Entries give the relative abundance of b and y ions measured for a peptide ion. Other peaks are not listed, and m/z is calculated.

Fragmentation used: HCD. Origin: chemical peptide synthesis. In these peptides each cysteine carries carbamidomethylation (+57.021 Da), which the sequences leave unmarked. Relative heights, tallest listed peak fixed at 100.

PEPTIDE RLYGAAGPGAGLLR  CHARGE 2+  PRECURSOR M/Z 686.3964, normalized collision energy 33
175.119   100% (y1)
270.192   8% (b2)
288.203   6% (y2)
422.227   13% (b9 2+)
433.256   3% (b3)
457.746   12% (b10 2+)
458.309   4% (y4)
486.257   14% (b11 2+)
490.277   3% (b4)
529.346   3% (y5)
542.799   3% (b12 2+)
561.314   10% (b5)
632.352   16% (b6)
683.420   18% (y7)
689.373   24% (b7)
740.441   24% (y8)
811.478   22% (y9)
843.447   16% (b9)
882.516   7% (y10)
914.484   16% (b10)
939.537   23% (y11)
971.506   51% (b11)
1084.590   38% (b12)
1102.600   43% (y12)
1197.674   34% (b13)
1215.684   45% (y13)

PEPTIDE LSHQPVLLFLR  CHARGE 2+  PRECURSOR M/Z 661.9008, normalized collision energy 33
175.119   8% (y1)
201.123   2% (b2)
288.203   2% (y2)
338.182   22% (b3)
435.271   3% (y3)
466.241   21% (b4)
548.355   3% (y4)
561.843   12% (y9 2+)
605.359   4% (y10 2+)
661.440   42% (y5)
760.508   3% (y6)
857.561   100% (y7)
985.619   22% (y8)

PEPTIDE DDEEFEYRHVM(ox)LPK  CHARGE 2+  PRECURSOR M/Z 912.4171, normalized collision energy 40
147.113   28% (y1)
231.061   38% (b2)
244.166   100% (y2)
357.250   8% (y3)
360.104   26% (b3)
489.146   15% (b4)
504.285   3% (y4)
542.715   2% (b8 2+)
611.244   20% (b9 2+)
636.215   4% (b5)
660.778   5% (b10 2+)
734.296   5% (b11 2+)
740.412   1% (y6)
765.257   4% (b6)
928.321   2% (b7)
1084.422   20% (b8)
1221.481   10% (b9)
1320.549   3% (b10)

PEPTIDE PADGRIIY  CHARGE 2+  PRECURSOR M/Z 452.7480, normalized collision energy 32
169.097   13% (b2)
182.081   11% (y1)
249.127   8% (b5 2+)
284.124   4% (b3)
295.165   2% (y2)
305.669   8% (b6 2+)
362.211   5% (b7 2+)
497.247   6% (b5)
610.331   10% (b6)
621.372   49% (y5)
723.415   5% (b7)
736.399   64% (y6)
807.436   100% (y7)

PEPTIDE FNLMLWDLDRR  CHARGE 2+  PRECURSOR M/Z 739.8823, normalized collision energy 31
175.119   33% (y1)
262.119   58% (b2)
331.220   100% (y2)
375.203   50% (b3)
506.243   17% (b4)
559.331   33% (y4)
609.327   17% (y9 2+)
619.327   17% (b5)
666.348   8% (y10 2+)

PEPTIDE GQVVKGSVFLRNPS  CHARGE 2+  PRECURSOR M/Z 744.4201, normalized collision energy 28
186.087   58% (b2)
203.103   12% (y2)
285.156   100% (b3)
384.224   29% (b4)
473.247   12% (y4)
552.812   29% (y10 2+)
569.341   8% (b6)
586.351   12% (b11 2+)
602.346   25% (y11 2+)
643.372   25% (b12 2+)
651.880   17% (y12 2+)
656.373   4% (b7)
691.899   4% (b13 2+)
733.399   21% (y6)
832.468   8% (y7)
919.500   12% (y8)
976.521   100% (y9)
1104.616   50% (y10)
1203.684   17% (y11)
1302.753   4% (y12)

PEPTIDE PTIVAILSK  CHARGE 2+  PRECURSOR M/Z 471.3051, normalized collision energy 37
147.113   31% (y1)
199.108   98% (b2)
234.145   86% (y2)
312.192   32% (b3)
347.229   81% (y3)
411.260   11% (b4)
460.313   43% (y4)
482.297   27% (b5)
531.350   72% (y5)
595.381   13% (b6)
630.419   100% (y6)
743.503   99% (y7)
844.550   81% (y8)

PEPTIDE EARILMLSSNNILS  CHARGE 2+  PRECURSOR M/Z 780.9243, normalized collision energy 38
106.050   2% (y1)
219.134   28% (y2)
357.188   21% (b3)
414.244   5% (b7 2+)
457.760   6% (b8 2+)
470.272   12% (b4)
558.298   7% (b10 2+)
583.356   45% (b5)
615.319   14% (b11 2+)
671.861   10% (b12 2+)
714.397   83% (b6)
827.481   83% (b7)
914.513   39% (b8)
1001.545   26% (b9)
1115.588   45% (b10)
1229.631   100% (b11)
1342.715   8% (b12)

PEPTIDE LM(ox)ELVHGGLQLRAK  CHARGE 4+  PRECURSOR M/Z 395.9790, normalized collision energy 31
147.113   19% (y1)
218.150   4% (y2)
244.171   4% (y4 2+)
261.127   8% (b2)
308.200   6% (y5 2+)
327.198   21% (y9 3+)
360.221   7% (y10 3+)
364.742   7% (y6 2+)
374.251   15% (y3)
390.169   16% (b3)
393.253   5% (y7 2+)
397.916   6% (y11 3+)
421.764   47% (y8 2+)
427.215   3% (b8 2+)
487.335   45% (y4)
489.942   6% (y13 3+)
490.293   100% (y9 2+)
503.253   6% (b4)
539.828   30% (y10 2+)
596.370   23% (y11 2+)
615.394   38% (y5)
660.891   11% (y12 2+)
728.478   5% (y6)
785.499   10% (y7)
842.521   48% (y8)
979.580   5% (y9)

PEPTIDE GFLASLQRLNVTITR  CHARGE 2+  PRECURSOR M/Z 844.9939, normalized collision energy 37
175.119   100% (y1)
205.097   56% (b2)
276.167   19% (y2)
318.181   75% (b3)
389.218   12% (b4)
476.250   12% (b5)
490.298   31% (y4)
550.814   12% (b10 2+)
589.367   12% (y5)
686.407   12% (y12 2+)
703.410   25% (y6)
742.949   12% (y13 2+)
816.494   44% (y7)
873.494   19% (b8)
1100.621   19% (b10)
1199.690   12% (b11)
1300.737   19% (b12)
1514.869   6% (b14)